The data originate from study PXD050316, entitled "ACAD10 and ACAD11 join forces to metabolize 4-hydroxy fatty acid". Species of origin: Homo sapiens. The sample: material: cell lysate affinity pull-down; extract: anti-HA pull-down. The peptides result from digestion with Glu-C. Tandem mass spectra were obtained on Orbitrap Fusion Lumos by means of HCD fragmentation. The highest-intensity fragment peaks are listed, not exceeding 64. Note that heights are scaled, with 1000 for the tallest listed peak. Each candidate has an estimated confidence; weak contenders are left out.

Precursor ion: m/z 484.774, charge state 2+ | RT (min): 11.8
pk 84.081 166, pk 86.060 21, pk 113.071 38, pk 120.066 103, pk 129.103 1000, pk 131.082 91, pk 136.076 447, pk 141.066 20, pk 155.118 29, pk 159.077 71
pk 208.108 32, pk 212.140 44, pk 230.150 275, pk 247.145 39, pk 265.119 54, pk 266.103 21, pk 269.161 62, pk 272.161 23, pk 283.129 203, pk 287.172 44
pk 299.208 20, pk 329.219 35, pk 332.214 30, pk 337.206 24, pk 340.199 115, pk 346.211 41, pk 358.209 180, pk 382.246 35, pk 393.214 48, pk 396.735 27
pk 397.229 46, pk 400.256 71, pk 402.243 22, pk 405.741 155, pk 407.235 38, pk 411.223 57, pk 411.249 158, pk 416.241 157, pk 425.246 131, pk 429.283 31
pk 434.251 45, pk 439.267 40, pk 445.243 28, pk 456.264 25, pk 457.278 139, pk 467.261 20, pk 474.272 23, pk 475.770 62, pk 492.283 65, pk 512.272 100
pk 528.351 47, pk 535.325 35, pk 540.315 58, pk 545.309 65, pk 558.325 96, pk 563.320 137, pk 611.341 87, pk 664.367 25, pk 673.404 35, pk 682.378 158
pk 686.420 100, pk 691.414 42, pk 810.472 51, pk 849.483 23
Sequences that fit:
- GTKAVTKYT: 99%
Formula: C43H73N11O14
Monoisotopic mass: 967.5338 Da
Explained intensity: 65%
Bond coverage: 8 of 8
Termini: one end was not made by the enzyme
Order taken from the database: none
Fragment ions:
  84.081 immonium K-NH3
  120.066 y1
  131.082 a2
  136.076 immonium Y
  141.066 b2-H2O
  159.077 b2
  212.140 internal-TK-H2O
  230.150 internal-TK
  265.119 y2-H2O
  269.161 b3-H2O
  272.161 internal-AVT
  283.129 y2
  287.172 b3
  299.208 internal-KAV
  329.219 internal-VTK
  340.199 b4-H2O
  358.209 b4
  393.214 y3-H2O
  396.735 y7-H2O^2+
  397.229 y7-NH3^2+
  400.256 internal-TKAV
  405.741 y7^2+
  411.223 y3
  416.241 b8-H2O^2+
  425.246 b8^2+
  429.283 a5
  439.267 b5-H2O
  456.264 y8^2+
  457.278 b5
  475.770 p-H2O^2+
  492.283 internal-VTKY
  512.272 y4
  540.315 b6-H2O
  558.325 b6
  611.341 y5
  664.367 y6-H2O
  682.378 y6
  686.420 b7
  810.472 y7
  849.483 b8